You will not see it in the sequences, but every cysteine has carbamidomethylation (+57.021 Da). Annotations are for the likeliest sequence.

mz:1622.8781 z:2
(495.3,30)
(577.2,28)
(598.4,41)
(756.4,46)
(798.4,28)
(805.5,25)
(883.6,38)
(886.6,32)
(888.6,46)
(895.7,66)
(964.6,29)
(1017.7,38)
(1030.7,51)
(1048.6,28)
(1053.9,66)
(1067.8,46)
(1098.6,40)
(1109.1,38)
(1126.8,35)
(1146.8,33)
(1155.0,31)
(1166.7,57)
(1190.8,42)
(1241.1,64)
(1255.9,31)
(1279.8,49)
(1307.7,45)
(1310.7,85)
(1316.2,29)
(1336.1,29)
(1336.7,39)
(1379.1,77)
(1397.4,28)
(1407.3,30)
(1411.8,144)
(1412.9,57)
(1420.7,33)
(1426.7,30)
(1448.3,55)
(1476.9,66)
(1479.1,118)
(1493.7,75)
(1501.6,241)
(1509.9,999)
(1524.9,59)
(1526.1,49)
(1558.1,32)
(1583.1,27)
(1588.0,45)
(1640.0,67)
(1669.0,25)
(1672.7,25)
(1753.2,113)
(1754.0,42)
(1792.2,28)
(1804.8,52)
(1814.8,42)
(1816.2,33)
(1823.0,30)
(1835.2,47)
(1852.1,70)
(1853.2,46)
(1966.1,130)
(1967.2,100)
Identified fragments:
- y6, 598.4
- y13, 1310.7
- y14, 1411.8
- y15, 1524.9
- y16, 1640.0
- y17, 1753.2
- y18, 1852.1
- y19, 1966.1
- b12, 1166.7
- b13, 1279.8
- b10-NH3, 964.6
- b16-H2O, 1588.0
- b18-H2O, 1816.2
- y14 13C, 1412.9
- y15 13C, 1526.1
- y18 13C, 1853.2
- y19 13C, 1967.2
Top hit: NIPGVQVTTAQGLNVLDITNADSLVITEAAAK[+8.0142] (good, 90%)
Mods: a heavy SILAC label on K32
Formula: C134[13C]6H238N36[15N]2O49
Share of listed intensity explained: 27%
Bonds covered: 9 of 31
Protein match: Large ribosomal subunit protein uL4 (rplD, A6QJ91)
Protein positions: 169-200

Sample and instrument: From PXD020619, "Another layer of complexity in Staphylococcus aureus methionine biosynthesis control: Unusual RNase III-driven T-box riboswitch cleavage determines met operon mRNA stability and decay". Source species: Staphylococcus aureus subsp. aureus str. Newman. The sample: strain: Newman; material: cells; medium: chemically defined medium without methionine; treatment: methionine addition after methionine deprivation; dose: 10 mM methionine. Protein cleavage by trypsin. Fragment masses are of low resolution, good to about 0.5 m/z.